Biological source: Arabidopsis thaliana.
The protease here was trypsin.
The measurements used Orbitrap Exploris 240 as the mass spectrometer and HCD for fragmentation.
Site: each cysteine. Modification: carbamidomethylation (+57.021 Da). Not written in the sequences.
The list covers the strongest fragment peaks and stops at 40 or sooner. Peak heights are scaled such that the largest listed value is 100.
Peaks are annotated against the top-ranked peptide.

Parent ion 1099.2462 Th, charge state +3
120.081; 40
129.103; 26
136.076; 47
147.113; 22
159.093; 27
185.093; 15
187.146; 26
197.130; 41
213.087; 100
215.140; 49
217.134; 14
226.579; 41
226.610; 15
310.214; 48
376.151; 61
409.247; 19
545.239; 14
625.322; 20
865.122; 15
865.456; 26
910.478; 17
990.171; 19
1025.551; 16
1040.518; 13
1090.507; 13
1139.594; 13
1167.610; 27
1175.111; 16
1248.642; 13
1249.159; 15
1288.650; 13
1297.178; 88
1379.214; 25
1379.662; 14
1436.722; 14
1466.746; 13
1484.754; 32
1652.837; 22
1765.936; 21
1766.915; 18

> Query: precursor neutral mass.
3294.717 Da, where the mass equals 3 times (m/z − 1.00728).

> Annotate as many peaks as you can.
147.113 -> y1, 409.247 -> y3, 625.322 -> y5, 910.478 -> y7, 1167.610 -> y9, 1466.746 -> y12, 1652.837 -> y13, 1765.936 -> y14, 1139.594 -> y19++, 1175.111 -> y20++, 1248.642 -> y21++, 1297.178 -> y22++, 1484.754 -> y25++, 990.171 -> y25+++, 215.140 -> b2, 129.103 -> y1-H2O, 1288.650 -> y22-NH3++, 197.130 -> b2-H2O, 310.214 -> b3-H2O, 187.146 -> a2, 185.093 -> internal-PD-CO, 213.087 -> internal-PD, 376.151 -> internal-PDY, 545.239 -> internal-PFAND, 120.081 -> F immonium, 136.076 -> Y immonium, 159.093 -> W immonium

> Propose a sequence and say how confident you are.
{"LTIPDYPFANDGLILWDAIKEWVTDYVK": "99%"}